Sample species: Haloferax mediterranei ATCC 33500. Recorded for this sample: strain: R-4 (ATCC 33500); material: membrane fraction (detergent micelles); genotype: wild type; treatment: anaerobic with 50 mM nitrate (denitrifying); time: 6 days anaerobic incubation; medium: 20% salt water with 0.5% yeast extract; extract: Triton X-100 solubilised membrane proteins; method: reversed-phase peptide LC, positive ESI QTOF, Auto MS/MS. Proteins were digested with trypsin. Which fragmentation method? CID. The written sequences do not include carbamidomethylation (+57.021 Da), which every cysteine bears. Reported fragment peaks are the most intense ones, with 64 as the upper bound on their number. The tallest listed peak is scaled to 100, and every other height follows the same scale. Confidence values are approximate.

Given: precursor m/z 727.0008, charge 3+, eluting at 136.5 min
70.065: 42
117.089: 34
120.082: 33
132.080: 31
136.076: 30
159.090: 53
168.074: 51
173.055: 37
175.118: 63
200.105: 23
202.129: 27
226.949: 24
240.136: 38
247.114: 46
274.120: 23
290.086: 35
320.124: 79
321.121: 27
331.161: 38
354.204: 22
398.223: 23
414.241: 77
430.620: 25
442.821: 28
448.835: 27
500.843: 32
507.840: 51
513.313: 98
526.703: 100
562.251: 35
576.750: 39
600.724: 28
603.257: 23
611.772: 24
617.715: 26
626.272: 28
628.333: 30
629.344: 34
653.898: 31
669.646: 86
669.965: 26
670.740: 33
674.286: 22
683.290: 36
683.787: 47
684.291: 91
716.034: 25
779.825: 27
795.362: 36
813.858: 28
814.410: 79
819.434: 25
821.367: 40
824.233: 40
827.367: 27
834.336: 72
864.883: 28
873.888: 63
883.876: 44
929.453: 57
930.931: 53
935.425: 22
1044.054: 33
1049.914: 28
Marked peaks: 175.12 y1 +R; 414.24 y4 +PAA; 513.31 y5 +V; 628.33 y6 +D; 814.41 y7 +W; 929.45 y8 +D; 873.89 y15++; 669.65 y17+++ +FI; 173.06 b2 +GD; 320.12 b3 +F; 821.37 y14-H2O++; 864.88 y15-H2O++; 70.07 immonium P; 120.08 immonium F; 159.09 immonium W
Likeliest peptide: GDFISAFFEVVDWDVPAAR plus a calcium ion in place of two protons (+37.947 Da), site not determined, fairly high, 90%
Neutral mass: 2177.981 Da